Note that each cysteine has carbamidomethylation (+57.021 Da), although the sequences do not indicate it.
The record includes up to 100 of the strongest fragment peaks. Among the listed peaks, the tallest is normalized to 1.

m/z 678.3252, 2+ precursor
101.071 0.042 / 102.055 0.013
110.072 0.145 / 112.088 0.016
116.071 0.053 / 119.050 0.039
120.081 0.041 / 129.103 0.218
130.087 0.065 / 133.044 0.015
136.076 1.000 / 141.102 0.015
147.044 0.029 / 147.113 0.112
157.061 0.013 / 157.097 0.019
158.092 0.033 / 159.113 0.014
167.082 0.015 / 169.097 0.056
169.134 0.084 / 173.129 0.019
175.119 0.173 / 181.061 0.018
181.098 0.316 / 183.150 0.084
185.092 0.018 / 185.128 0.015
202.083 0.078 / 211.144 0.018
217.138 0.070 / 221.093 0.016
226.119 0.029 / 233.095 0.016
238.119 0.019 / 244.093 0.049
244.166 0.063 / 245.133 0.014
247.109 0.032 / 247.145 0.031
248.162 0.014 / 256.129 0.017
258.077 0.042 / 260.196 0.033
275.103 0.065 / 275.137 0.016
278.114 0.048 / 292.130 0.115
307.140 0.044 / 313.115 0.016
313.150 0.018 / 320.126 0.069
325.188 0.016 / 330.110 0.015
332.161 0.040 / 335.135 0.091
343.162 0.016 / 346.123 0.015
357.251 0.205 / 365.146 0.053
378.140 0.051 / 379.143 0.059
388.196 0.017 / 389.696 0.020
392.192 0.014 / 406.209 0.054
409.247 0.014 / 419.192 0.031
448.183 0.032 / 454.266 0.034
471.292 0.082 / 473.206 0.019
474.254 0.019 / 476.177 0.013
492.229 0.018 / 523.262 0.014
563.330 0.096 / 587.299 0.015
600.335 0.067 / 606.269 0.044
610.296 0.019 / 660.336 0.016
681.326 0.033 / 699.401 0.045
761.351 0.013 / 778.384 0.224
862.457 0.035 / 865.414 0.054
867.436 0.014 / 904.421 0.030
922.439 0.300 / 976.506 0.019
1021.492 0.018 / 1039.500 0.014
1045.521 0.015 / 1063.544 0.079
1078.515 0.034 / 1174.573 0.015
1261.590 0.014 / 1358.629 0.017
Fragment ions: 175.119: y1 | 523.262: y5 | 610.296: y6 | 681.326: y7 | 778.384: y8 | 389.696: y8(2+) | 865.414: y9 | 922.439: y10 | 1078.515: y12 | 278.114: b3 | 335.135: b4 | 158.092: y1-17 | 332.161: y7-18(2+) | 761.351: y8-17 | 904.421: y10-18 | 307.140: a4 | 238.119: SPA-18 internal | 256.129: SPA internal | 292.130: SGF internal | 313.150: GSPA internal | 343.162: SPAS internal | 112.088: immonium R-17 | 120.081: immonium F | 136.076: immonium Y
Candidate peptides: {"GGYGVGSPASSGFGR": "90%"}
Modified residues: none; Formula: C58H86N18O20; Monoisotopic mass: 1354.6266 Da; Precursor error: +6.8 ppm; Intensity explained: 42%; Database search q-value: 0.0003; Protein: Transcription factor TamA (NCU05994, V5IKT2); Position in protein: 726-740

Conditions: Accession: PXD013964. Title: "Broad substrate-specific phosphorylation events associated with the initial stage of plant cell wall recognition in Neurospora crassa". Organism of origin: Neurospora crassa. Recorded for this sample: strain: FGSC 2489; genotype: wild type; medium: Vogel's salts, pre-grown on 2% sucrose; treatment: cellobiose; dose: 0.5%; time: 2 minute. Digestion of the proteins employed trypsin. Spectra from Q Exactive.